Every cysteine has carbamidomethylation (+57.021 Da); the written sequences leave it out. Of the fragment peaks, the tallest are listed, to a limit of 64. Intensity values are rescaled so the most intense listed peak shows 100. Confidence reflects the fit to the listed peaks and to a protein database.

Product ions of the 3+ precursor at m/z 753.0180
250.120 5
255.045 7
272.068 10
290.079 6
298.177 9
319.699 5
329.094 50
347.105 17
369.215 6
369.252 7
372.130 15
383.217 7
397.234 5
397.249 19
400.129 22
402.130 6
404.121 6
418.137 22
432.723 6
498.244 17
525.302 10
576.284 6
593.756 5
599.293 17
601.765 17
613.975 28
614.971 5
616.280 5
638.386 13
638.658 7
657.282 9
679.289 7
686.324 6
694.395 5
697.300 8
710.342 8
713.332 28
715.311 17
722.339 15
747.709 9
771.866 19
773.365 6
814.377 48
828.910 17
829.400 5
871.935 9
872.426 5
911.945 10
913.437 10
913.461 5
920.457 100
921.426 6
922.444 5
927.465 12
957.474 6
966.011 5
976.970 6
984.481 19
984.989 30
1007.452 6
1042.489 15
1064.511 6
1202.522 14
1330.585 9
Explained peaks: b2-H2O = 272.068; b2 = 290.079; int. PSL = 298.177; b3-H2O = 329.094; b3 = 347.105; int. APSL = 369.215; y3 = 383.217; b4-H2O = 400.129; int. QCD = 404.121; b4 = 418.137; y4 = 498.244; y5 = 599.293; y10++ = 601.765; int. PSLVLQ = 638.386; y11-NH3++ = 657.282; b7-H2O = 697.300; y6 = 713.332; b7 = 715.311; y12++ = 722.339; y13++ = 771.866; b8 = 814.377; y15++ = 871.935; y16-NH3++ = 911.945; y16++ = 920.457; b9 = 927.465; y18++ = 984.481; y18++ isotope = 984.989; y9 = 1042.489; y19++ = 1064.511; y10 = 1202.522; b12 = 1330.585
Possible sequences:
1) ECGAPSLVLQCDLTNTDAHR | 99%
Mods: only the fixed ones; Molecular formula: C91H149N29O34S2; Calculated monoisotopic mass: 2256.0263 Da; Error: +2.6 ppm; Share of listed intensity explained: 69%; Cleavages seen: 15 of 19; Measured neutral mass: 2256.032 Da; Order not fixed by the main ion series: S6-L7, L13-T14, A18-R20

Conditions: This sample is of Adineta vaga origin. Sample conditions: material: whole animal soluble protein extract. Enzyme: trypsin. These spectra were measured on timsTOF Pro.